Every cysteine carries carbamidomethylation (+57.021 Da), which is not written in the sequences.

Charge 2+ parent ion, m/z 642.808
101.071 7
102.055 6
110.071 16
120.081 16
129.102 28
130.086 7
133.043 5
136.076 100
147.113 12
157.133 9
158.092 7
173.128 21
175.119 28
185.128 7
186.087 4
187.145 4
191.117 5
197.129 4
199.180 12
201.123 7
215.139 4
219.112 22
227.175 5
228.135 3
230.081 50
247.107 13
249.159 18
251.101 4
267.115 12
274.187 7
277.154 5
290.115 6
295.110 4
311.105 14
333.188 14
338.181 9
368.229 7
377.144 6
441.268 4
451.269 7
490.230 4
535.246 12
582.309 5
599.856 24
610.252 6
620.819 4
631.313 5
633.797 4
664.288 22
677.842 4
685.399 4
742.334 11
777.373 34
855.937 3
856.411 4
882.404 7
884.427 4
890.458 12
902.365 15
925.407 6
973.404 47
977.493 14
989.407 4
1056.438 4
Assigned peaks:
175.119	y(1)+
333.188	y(3)+
535.246	y(5)+
664.288	y(6)+
777.373	y(7)+
890.458	y(8)+
977.493	y(9)+
158.092	y(1)-NH3+
290.115	b(3)-H2O+
377.144	b(4)-H2O+
490.230	b(5)-H2O+
633.797	prec-H2O++
102.055	imm(E)
136.076	imm(Y)
Candidate: GSYSLLESDGTR
Reliability: 99%
Modified residues: none
Theoretical neutral mass: 1283.5994 Da
Backbone bonds with an ion: 7 of 11
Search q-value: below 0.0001
Order not fixed by the main ion series: G1-Y3, S8-D9, G10-T11

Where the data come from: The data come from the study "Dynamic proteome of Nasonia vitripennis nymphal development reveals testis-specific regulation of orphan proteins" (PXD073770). Origin (species): Nasonia vitripennis. Digestion was done with trypsin. Note that the instrument was Q Exactive HF.